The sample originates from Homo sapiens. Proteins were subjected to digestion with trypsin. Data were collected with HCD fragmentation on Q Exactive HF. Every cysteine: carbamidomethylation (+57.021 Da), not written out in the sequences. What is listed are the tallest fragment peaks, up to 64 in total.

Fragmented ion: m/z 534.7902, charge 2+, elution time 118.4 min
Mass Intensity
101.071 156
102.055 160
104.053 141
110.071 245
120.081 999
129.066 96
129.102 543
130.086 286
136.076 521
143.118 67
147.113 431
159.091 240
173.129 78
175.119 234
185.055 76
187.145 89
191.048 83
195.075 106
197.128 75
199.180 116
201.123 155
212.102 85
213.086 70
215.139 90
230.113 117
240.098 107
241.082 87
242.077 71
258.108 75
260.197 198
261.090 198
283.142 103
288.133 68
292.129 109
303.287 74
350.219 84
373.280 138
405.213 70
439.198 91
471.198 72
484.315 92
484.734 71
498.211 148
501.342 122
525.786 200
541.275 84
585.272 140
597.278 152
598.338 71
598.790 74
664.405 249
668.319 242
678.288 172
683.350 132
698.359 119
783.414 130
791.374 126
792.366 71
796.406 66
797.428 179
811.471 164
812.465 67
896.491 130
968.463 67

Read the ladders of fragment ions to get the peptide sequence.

Precursor record: m/z 534.7902 | charge 2+ | neutral mass 1067.566 Da.

From a start of water plus a proton (19.018), the y ions read from the C-terminal end:
y1 147.113: +128.095 = K
y2 260.197: +113.084 = L/I
y3 373.280: +113.083 = L/I
y4 501.342: +128.062 = Q
y5 664.405: +163.063 = Y
y6 811.471: +147.066 = F
Last y ion to whole peptide (MH+): 257.10 = a gap, perhaps A + W, or C(+57.02) + P, or E + Q

The steps fix (257.10 Da)FYQLLK, where a mass stands for residues that they leave open. L is written for L/I.

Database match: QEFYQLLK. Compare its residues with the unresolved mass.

QE accounts for the 257.10 gap (calc. 257.101).
Total: 1067.565 Da calculated, 1067.566 Da from the precursor.

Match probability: 99%
Annotation:
a1	101.071
immonium E	102.055
immonium F	120.081
y1-H2O	129.102
y1-NH3	130.086
immonium Y	136.076
y1	147.113
a2	230.113
b2-H2O	240.098
b2-NH3	241.082
b2	258.108
y2	260.197
int. YQ	292.129
y3	373.280
int. YQL	405.213
int. FYQ	439.198
y4-NH3	484.315
y4	501.342
p-H2O 2+	525.786
y5	664.405
b5-H2O	678.288
b6-H2O	791.374
b6-NH3	792.366
y6	811.471
Probable co-eluting peptide: IVHAFDMEDLGDKAVYCR/4 at m/z 535.51, with y1 175.119, b3 350.219, y3 498.211, y4 597.278, y5 668.319, b6 683.350, y8 968.463